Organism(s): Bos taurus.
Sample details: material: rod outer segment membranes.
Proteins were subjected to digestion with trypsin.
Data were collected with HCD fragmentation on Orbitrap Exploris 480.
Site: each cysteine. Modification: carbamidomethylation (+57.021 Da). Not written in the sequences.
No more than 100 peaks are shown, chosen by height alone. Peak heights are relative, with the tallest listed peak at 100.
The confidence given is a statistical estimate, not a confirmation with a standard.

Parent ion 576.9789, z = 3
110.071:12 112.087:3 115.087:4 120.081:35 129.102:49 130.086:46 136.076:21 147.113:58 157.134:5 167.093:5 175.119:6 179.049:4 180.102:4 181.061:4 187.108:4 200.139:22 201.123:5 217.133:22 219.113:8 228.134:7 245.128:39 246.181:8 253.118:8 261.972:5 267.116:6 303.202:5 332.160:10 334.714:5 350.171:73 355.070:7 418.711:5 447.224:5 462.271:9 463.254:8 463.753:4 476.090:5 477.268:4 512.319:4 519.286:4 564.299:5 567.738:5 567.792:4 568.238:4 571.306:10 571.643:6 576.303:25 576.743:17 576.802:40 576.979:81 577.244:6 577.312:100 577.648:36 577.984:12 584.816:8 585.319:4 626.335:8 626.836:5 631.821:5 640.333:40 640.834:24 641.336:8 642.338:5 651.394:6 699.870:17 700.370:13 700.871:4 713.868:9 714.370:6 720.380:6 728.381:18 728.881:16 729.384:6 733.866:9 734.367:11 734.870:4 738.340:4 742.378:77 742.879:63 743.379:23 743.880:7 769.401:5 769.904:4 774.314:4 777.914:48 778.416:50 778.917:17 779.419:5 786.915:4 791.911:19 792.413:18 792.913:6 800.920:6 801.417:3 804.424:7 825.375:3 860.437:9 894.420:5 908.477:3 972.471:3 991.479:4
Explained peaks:
y1: 147.113
y2: 246.181
y3: 303.202
y7: 804.424
y13++: 786.915
b4: 512.319
b5++: 334.714
b7++: 463.254
b10++: 640.333
b11++: 713.868
b12++: 742.378
b13++: 791.911
y1-H2O: 129.102
y1-NH3: 130.086
y13-H2O++: 777.914
b5-NH3: 651.394
b7-NH3: 908.477
b9-NH3++: 567.792
b10-NH3++: 631.821
b12-NH3++: 733.866
precursor-NH3+++: 571.306
precursor+++: 576.979
imm. R-NH3: 112.087
imm. F: 120.081
b7++ M+1: 463.753
precursor-NH3+++ M+1: 571.643
precursor+++ M+1: 577.312
precursor+++ M+2: 577.648
precursor+++ M+3: 577.984
b10++ M+1: 640.834
b10++ M+2: 641.336
b11++ M+1: 714.370
b12-NH3++ M+1: 734.367
b12-NH3++ M+2: 734.870
b12++ M+1: 742.879
b12++ M+2: 743.379
b12++ M+3: 743.880
y13-H2O++ M+1: 778.416
y13-H2O++ M+2: 778.917
y13-H2O++ M+3: 779.419
b13++ M+1: 792.413
b13++ M+2: 792.913
Shortlist:
* RLLERPCPEQFGVK (confidence 0.99)
Error: +0.4 ppm; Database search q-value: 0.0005; Taxon: Bos taurus; Measured neutral mass: 1727.915 Da